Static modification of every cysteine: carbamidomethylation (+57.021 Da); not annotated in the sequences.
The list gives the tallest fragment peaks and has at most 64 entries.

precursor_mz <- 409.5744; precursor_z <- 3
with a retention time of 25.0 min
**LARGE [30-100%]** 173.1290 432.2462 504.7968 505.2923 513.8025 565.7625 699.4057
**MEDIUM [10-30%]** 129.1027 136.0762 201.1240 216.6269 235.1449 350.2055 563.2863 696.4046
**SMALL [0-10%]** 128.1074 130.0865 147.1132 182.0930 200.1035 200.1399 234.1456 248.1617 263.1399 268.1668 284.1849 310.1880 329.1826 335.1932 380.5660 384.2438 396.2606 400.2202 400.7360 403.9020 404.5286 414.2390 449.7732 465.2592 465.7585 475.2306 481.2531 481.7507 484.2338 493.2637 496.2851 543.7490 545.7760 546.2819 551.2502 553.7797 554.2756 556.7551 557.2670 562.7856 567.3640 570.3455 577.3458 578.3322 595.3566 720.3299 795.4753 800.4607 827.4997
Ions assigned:
147.11 → y1
234.15 → y2
335.19 → y3
432.25 → y4
216.63 → y4(2+)
699.41 → y7
350.21 → y7(2+)
827.50 → y8
449.77 → y9(2+)
513.80 → y10(2+)
570.35 → y11(2+)
380.57 → y11(3+)
201.12 → b2
329.18 → b3
400.22 → b4
696.40 → b7
795.48 → b8
129.10 → y1-H2O
130.09 → y1-NH3
414.24 → y4-H2O
504.80 → y10-H2O(2+)
505.29 → y10-NH3(2+)
173.13 → a2
403.90 → parent-NH3(3+)
200.10 → int(QA)
200.14 → int(AK)
268.17 → int(PAV)
396.26 → int(KPAV)
Putative peptide: SLQAKPAVPTSK
Reliability: very high, 99%
Elemental formula: C54H95N15O17; Calculated mass: 1225.7030 Da; Precursor mass error: -1.4 ppm

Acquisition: Species of origin: Homo sapiens. Fragmented using HCD.